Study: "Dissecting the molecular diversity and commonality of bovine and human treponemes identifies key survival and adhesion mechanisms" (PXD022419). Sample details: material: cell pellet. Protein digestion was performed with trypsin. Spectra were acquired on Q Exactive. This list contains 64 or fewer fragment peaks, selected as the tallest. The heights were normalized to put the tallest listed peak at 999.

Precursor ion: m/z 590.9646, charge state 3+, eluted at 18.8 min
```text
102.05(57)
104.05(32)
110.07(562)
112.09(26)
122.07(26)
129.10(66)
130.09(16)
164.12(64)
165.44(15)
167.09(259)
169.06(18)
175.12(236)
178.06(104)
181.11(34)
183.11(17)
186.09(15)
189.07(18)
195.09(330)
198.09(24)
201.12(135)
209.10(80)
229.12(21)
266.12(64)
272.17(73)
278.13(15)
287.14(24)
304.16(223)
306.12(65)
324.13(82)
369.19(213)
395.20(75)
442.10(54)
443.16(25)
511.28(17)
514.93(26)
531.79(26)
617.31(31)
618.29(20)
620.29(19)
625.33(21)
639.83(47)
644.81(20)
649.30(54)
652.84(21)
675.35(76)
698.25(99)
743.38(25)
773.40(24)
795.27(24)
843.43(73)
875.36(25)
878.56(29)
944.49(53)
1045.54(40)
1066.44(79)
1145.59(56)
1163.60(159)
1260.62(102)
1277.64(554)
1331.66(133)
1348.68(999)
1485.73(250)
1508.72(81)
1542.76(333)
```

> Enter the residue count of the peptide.
16 residues long.

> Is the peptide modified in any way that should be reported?
No, there is none to report.

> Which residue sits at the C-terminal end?
Arginine [R].

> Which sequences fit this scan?
- VEGHANTTTGTLREER (very high)

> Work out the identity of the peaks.
175.12,y1
304.16,y2
531.79,y9++
1163.60,y10
1277.64,y11
1348.68,y12
1485.73,y13
743.38,y13++
1542.76,y14
514.93,y14+++
229.12,b2
287.14,y2-NH3
843.43,y7-NH3
944.49,y8-NH3
1045.54,y9-NH3
1145.59,y10-H2O
1260.62,y11-NH3
1331.66,y12-NH3
201.12,a2
167.09,GH-CO internal
181.11,HA-CO internal
186.09,AN internal
195.09,GH internal
209.10,HA internal
266.12,GHA internal
306.12,EGH-H2O internal
324.13,EGH internal
102.05,immonium E
110.07,immonium H
112.09,immonium R-NH3